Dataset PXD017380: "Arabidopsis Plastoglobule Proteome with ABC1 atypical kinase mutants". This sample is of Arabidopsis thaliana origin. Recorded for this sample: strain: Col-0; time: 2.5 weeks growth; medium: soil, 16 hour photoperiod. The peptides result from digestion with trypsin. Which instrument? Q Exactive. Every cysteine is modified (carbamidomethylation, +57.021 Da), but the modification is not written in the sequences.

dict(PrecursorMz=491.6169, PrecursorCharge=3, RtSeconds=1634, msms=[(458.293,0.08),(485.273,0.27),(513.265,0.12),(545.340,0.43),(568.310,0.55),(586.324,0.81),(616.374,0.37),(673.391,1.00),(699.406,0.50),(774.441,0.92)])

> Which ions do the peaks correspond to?
y4 458.293, y5 +S 545.340, y6 +A 616.374, y7 +G 673.391, y8 +T 774.441, b4 485.273, b5 +T 586.324, b6 +I 699.406, b5-18 568.310

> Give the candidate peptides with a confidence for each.
KQDITITGASTLPK 99%

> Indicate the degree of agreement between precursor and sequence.
The error is +2.9 ppm relative to the theoretical m/z of 491.6155.

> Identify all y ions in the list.
y4, y5, y6, y7 and y8.

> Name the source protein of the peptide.
Heat shock 70 kDa protein 7, chloroplastic (HSP70-7, Q9LTX9), residues 567 to 580 (other genes whose proteins hold it: 4).

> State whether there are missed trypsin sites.
1, on the C-terminal side of K1.